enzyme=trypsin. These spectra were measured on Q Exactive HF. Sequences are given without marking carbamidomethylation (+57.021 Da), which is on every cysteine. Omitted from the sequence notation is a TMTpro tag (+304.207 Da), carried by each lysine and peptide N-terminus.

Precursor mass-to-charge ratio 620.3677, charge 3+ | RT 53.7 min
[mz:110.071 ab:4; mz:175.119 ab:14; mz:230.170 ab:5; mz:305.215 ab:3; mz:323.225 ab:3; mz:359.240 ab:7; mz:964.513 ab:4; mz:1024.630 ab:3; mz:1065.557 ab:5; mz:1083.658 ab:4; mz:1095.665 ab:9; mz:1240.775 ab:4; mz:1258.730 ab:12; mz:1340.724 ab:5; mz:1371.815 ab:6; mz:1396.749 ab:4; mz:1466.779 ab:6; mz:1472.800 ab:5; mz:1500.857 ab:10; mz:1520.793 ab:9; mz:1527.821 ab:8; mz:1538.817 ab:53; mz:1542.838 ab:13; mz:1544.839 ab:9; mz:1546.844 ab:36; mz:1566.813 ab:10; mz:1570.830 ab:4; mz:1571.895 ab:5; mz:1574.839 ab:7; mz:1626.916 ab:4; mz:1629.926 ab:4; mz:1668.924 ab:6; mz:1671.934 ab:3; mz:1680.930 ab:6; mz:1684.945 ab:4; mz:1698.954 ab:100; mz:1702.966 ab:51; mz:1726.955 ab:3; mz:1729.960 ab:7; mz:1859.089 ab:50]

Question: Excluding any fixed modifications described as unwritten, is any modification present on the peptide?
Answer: No, nothing to report.

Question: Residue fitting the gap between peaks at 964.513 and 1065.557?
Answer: Taking the difference yields 101.044, in agreement with threonine (T), residue mass 101.048.

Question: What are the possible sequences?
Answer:
1. GKTEAYLEAIR (confidence 99%)

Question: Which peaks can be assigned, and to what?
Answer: 175.119 is y1, 359.240 is y3, 964.513 is y8, 1065.557 is y9, 1024.630 is b4, 1095.665 is b5, 1258.730 is b6, 1371.815 is b7, 1500.857 is b8, 1571.895 is b9, 1859.089 is precursor, 305.215 is intact tag